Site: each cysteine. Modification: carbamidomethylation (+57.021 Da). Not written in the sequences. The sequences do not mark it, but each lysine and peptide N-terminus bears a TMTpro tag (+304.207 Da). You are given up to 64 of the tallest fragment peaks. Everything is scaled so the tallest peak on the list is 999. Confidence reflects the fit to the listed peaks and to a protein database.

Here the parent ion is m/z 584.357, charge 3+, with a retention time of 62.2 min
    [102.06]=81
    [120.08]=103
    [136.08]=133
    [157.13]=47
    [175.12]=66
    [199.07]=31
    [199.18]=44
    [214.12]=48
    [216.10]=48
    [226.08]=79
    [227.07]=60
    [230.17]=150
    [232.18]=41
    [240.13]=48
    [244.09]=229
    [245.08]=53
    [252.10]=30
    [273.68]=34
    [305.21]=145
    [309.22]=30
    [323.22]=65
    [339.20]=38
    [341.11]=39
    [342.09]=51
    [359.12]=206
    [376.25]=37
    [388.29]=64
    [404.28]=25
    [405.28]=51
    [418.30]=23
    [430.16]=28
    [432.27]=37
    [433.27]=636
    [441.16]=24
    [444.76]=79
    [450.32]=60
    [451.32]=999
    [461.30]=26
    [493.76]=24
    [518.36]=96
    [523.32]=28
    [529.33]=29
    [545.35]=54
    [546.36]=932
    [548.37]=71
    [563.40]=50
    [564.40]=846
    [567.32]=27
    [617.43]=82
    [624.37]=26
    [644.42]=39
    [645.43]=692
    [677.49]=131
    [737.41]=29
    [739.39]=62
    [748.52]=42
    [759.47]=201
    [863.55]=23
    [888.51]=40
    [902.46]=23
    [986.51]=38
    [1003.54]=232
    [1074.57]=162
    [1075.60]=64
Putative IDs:
1) QLVNEDAIIK: 99%
Modifications: only the fixed ones | Chemical formula: C66[13C]14H137N15[15N]4O23 | Monoisotopic mass: 1750.0486 Da | Matched intensity: 78% | Bond coverage: 9 of 9 | Residues whose order the peaks leave open: none
Labelled peaks: y1 (451.32), y2 (564.40), y3 (677.49), y4 (748.52), y5 (863.55), b1 (433.27), b2 (546.36), b3 (645.43), b4 (759.47), b5 (888.51), b6 (1003.54), b7 (1074.57), b2-NH3 (529.33), b6-NH3 (986.51), a1 (405.28), a2 (518.36), a3 (617.43), internal VN (214.12), internal NE-CO (216.10), internal NE-H2O (226.08), internal ED-H2O (227.07), internal NE (244.09), internal ED (245.08), internal NED-H2O (341.11), internal NED (359.12), internal NEDA (430.16), immonium E (102.06), whole tag (305.21)

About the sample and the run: The material is from Arabidopsis thaliana. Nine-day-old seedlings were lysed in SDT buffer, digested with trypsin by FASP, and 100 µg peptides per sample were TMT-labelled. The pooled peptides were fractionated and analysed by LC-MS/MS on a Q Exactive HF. Sample details: material: seedlings; medium: MS solid medium. The proteins underwent trypsin digestion. Instrument: Q Exactive HF (fragmentation by HCD).